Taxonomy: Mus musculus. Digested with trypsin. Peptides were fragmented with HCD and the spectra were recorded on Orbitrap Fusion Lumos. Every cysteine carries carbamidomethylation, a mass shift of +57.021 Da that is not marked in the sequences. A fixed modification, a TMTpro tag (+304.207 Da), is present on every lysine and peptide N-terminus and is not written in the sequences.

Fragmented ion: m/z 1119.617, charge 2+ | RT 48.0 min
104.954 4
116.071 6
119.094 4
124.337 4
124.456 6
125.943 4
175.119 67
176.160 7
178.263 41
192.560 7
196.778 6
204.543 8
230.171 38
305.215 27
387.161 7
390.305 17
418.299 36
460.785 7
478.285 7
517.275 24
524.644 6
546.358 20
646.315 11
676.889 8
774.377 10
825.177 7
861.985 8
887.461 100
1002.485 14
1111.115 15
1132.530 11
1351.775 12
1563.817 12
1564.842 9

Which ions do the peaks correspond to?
[(175.12, "y1"), (517.28, "y4"), (646.32, "y5"), (774.38, "y6"), (887.46, "y7"), (1002.49, "y8"), (418.30, "b1"), (546.36, "b2"), (1351.78, "b6"), (387.16, "y3-NH3"), (390.31, "a1"), (305.22, "tag ion")]

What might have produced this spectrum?
LQEKEDLQELNDR (0.99)